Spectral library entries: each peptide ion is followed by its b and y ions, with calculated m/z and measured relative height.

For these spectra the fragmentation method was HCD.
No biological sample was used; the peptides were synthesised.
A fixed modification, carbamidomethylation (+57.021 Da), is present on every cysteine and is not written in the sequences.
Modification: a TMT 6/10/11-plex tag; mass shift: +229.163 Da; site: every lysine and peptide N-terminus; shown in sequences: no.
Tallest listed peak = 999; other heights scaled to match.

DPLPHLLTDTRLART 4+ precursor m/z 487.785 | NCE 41
120.066 : 20 [y1]
276.167 : 10 [y2]
308.698 : 799 [y5^2]
345.197 : 799 [b1]
347.204 : 60 [y3]
359.222 : 969 [y6^2]
395.226 : 270 [b5^2]
416.735 : 30 [y7^2]
432.918 : 30 [y11^3]
442.250 : 460 [b2]
451.768 : 60 [b6^2]
460.288 : 130 [y4]
465.269 : 10 [y12^3]
467.259 : 30 [y8^2]
508.311 : 10 [b7^2]
523.801 : 160 [y9^2]
555.334 : 999 [b3]
558.834 : 10 [b8^2]
580.343 : 250 [y10^2]
648.873 : 100 [y11^2]
652.387 : 50 [b4]
697.399 : 80 [y12^2]
717.437 : 20 [y6]
789.446 : 30 [b5]

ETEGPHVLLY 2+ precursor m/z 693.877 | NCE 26
295.165 : 20 [y2]
440.722 : 599 [b6^2]
490.256 : 779 [b7^2]
546.798 : 999 [b8^2]
603.340 : 559 [b9^2]
646.325 : 40 [b4]
743.377 : 20 [b5]
880.436 : 70 [b6]
979.505 : 40 [b7]
1092.589 : 10 [b8]

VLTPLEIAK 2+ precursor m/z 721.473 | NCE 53
329.239 : 999 [b1]
376.276 : 210 [y1]
442.323 : 400 [b2]
447.313 : 200 [y2]
543.370 : 170 [b3]
560.397 : 80 [y3]
640.423 : 10 [b4]
689.440 : 30 [y4]
753.507 : 20 [b5]
802.524 : 10 [y5]
882.550 : 20 [b6]
899.576 : 20 [y6]

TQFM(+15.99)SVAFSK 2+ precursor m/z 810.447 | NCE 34
331.218 : 754 [b1]
376.276 : 631 [y1]
459.276 : 841 [b2]
463.308 : 771 [y2]
606.345 : 543 [b3]
610.376 : 666 [y3]
681.413 : 999 [y4]
753.380 : 175 [b4]
780.482 : 473 [y5]
840.412 : 140 [b5]
867.514 : 508 [y6]
939.481 : 175 [b6]
1010.518 : 123 [b7]
1014.549 : 70 [y7]
1157.586 : 88 [b8]
1161.618 : 70 [y8]

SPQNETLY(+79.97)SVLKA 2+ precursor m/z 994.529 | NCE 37
317.202 : 999 [b1]
447.313 : 519 [y2]
542.314 : 240 [b3]
560.397 : 440 [y3]
656.357 : 230 [b4]
659.465 : 130 [y4]
746.497 : 290 [y5]
785.399 : 240 [b5]
836.431 : 70 [y12^2]
886.447 : 170 [b6]
950.005 : 160 [b12^2]
989.527 : 180 [y6]
999.531 : 230 [b7]
1102.611 : 130 [y7]
1203.659 : 150 [y8]
1446.744 : 90 [y10]
1671.856 : 100 [y12]

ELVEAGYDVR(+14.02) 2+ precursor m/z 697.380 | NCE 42
189.135 : 400 [y1]
288.203 : 999 [y2]
359.213 : 320 [b1]
472.297 : 250 [b2]
571.365 : 160 [b3]
623.315 : 10 [y5]
694.352 : 50 [y6]
700.408 : 160 [b4]
771.445 : 60 [b5]
823.394 : 20 [y7]
828.466 : 90 [b6]
922.463 : 20 [y8]
991.530 : 10 [b7]
1035.547 : 30 [y9]
1106.557 : 70 [b8]

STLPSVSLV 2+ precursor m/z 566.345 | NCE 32
118.086 : 20 [y1]
231.170 : 210 [y2]
317.202 : 20 [b1]
318.202 : 30 [y3]
418.250 : 70 [b2]
531.334 : 999 [b3]
601.356 : 20 [y6]
628.387 : 20 [b4]
715.419 : 410 [b5]
814.487 : 240 [b6]
815.487 : 70 [y8]
901.519 : 470 [b7]
1014.603 : 30 [b8]

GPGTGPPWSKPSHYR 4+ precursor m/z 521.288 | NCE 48
175.119 : 430 [y1]
238.124 : 40 [y3^2]
287.192 : 999 [b1]
338.182 : 120 [y2]
384.244 : 50 [b2]
441.266 : 440 [b3]
475.241 : 60 [y3]
508.796 : 40 [y6^2]
542.314 : 480 [b4]
552.312 : 170 [y7^2]
562.273 : 30 [y4]
582.323 : 40 [b13^3]
599.335 : 979 [b5]
645.351 : 120 [y8^2]
659.326 : 250 [y5]
693.878 : 170 [y9^2]
742.404 : 50 [y10^2]
1103.616 : 40 [y7]
1289.695 : 10 [y8]

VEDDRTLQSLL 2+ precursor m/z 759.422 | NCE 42
132.102 : 110 [y1]
245.186 : 160 [y2]
329.239 : 549 [b1]
332.218 : 10 [y3]
422.722 : 330 [b5^2]
458.281 : 390 [b2]
460.277 : 30 [y4]
473.246 : 120 [b6^2]
529.788 : 90 [b7^2]
573.308 : 999 [b3]
593.817 : 320 [b8^2]
637.333 : 230 [b9^2]
688.335 : 579 [b4]
693.875 : 110 [b10^2]
830.509 : 559 [y7]
844.436 : 20 [b5]
945.536 : 739 [y8]
1058.568 : 40 [b7]
1060.563 : 120 [y9]
1186.627 : 30 [b8]
1189.606 : 160 [y10]

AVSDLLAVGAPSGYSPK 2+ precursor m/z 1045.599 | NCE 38
301.207 : 350 [b1]
376.276 : 190 [y1]
400.276 : 250 [b2]
473.328 : 999 [y2]
487.308 : 90 [b3]
560.361 : 290 [y3]
602.335 : 819 [b4]
715.419 : 400 [b5]
723.424 : 50 [y4]
780.445 : 70 [y5]
828.503 : 380 [b6]
867.477 : 30 [y6]
899.540 : 380 [b7]
964.530 : 300 [y7]
998.608 : 130 [b8]
1035.567 : 50 [y8]
1055.630 : 110 [b9]
1092.589 : 150 [y9]
1126.667 : 70 [b10]
1191.657 : 60 [y10]
1262.694 : 50 [y11]
1375.778 : 20 [y12]
1488.862 : 10 [y13]

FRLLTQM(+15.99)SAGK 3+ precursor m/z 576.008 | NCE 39
252.671 : 30 [y3^2]
267.173 : 270 [b2^2]
296.187 : 20 [y4^2]
323.716 : 60 [b3^2]
376.276 : 240 [y1]
377.239 : 60 [b1]
380.258 : 80 [b4^2]
430.781 : 120 [b5^2]
433.297 : 999 [y2]
494.811 : 400 [b6^2]
504.334 : 779 [y3]
533.340 : 50 [b2]
568.328 : 60 [b7^2]
591.366 : 629 [y4]
611.844 : 40 [b8^2]
646.424 : 20 [b3]
675.874 : 20 [b10^2]
738.402 : 40 [y5]
759.508 : 30 [b4]
860.556 : 50 [b5]
988.614 : 60 [b6]
1349.777 : 30 [y10]

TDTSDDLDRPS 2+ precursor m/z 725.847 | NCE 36
203.103 : 639 [y2]
331.218 : 200 [b1]
359.204 : 939 [y3]
446.245 : 689 [b2]
474.231 : 90 [y4]
547.292 : 90 [b3]
587.315 : 719 [y5]
624.799 : 999 [b9^2]
634.325 : 110 [b4]
673.325 : 130 [b10^2]
702.342 : 380 [y6]
749.352 : 470 [b5]
864.378 : 859 [b6]
904.401 : 100 [y8]
977.462 : 120 [b7]
1005.448 : 390 [y9]
1092.489 : 440 [b8]